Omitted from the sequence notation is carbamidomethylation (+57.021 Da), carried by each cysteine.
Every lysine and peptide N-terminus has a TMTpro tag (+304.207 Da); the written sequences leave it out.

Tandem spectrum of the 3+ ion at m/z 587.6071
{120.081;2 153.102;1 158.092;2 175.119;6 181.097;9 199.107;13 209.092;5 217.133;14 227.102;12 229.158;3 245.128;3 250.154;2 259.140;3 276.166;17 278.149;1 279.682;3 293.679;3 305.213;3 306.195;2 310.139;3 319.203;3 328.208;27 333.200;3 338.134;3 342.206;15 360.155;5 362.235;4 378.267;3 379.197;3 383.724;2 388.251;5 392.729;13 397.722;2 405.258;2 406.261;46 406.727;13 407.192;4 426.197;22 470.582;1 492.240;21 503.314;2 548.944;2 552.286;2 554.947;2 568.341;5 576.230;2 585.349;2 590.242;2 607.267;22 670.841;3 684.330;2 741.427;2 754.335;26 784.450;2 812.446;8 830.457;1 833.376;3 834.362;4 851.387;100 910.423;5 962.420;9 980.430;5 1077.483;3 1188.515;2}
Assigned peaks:
immonium F	120.081
y1-NH3	158.092
y1	175.119
int(PE-CO)	199.107
int(PE-H2O)	209.092
int(PF-CO)	217.133
int(PE)	227.102
int(PF)	245.128
y2-NH3	259.140
y2	276.166
cleaved tag	305.213
int(PFD)	360.155
a1	378.267
b1	406.261
y7++	426.197
y4	492.240
b2	503.314
parent-H3PO4+++	554.947
int(PFDSE)	576.230
y5-NH3	590.242
y5	607.267
b3	684.330
y6	754.335
b5-H3PO4	812.446
y7-H2O	833.376
y7-NH3	834.362
y7	851.387
b5	910.423
y8-H2O	962.420
y8	980.430
y9	1077.483
Candidate peptides:
1. TPT[Phospho]PEPFDSETR (confidence 98%)
Mods: phosphorylation on T3
Formula: C67[13C]7H115N16[15N]2O29P
Monoisotopic mass: 1759.7991 Da
Precursor mass error: +0.2 ppm
Matched intensity: 72%
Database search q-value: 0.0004
From protein: Nuclear receptor-binding protein 2 (NRBP2, Q9NSY0)
Organism: Homo sapiens

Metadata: Sample source (organism): Homo sapiens. The peptides come from proteins digested with trypsin. How were the spectra acquired? On Orbitrap Ascend, using HCD.